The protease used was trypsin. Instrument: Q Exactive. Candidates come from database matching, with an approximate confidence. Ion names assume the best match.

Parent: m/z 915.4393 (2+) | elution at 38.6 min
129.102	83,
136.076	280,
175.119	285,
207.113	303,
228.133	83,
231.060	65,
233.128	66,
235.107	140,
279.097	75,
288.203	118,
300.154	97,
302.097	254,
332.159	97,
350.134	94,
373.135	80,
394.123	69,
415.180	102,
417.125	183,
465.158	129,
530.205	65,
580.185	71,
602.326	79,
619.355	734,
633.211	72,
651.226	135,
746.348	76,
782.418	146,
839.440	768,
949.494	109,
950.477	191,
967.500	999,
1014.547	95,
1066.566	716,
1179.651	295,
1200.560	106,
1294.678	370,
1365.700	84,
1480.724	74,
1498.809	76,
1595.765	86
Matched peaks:
mz,ion
136.076,immonium Y
175.119,y1
207.113,a2
228.133,internal-VQ
231.060,internal-DD
235.107,b2
279.097,internal-YD
288.203,y2
300.154,internal-ADL
302.097,internal-DDA
332.159,internal-YPA
350.134,b3
394.123,internal-YDD
415.180,internal-DADL
417.125,internal-DDAD
465.158,b4
602.326,y5-NH3
619.355,y5
633.211,b6-H2O
651.226,b6
782.418,y6
839.440,y7
950.477,y8-NH3
967.500,y8
1066.566,y9
1179.651,y10
1294.678,y11
1595.765,y14
Peptide matches:
  AYDDADLVQGYPAYIR - very strong, 99%
Molecular formula: C83H120N20O27
Monoisotopic mass: 1828.8632 Da
Explained intensity: 88%
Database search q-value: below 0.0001
Observed mass: 1828.864 Da
Residues whose order the peaks leave open: A1-Y2, P12-Y14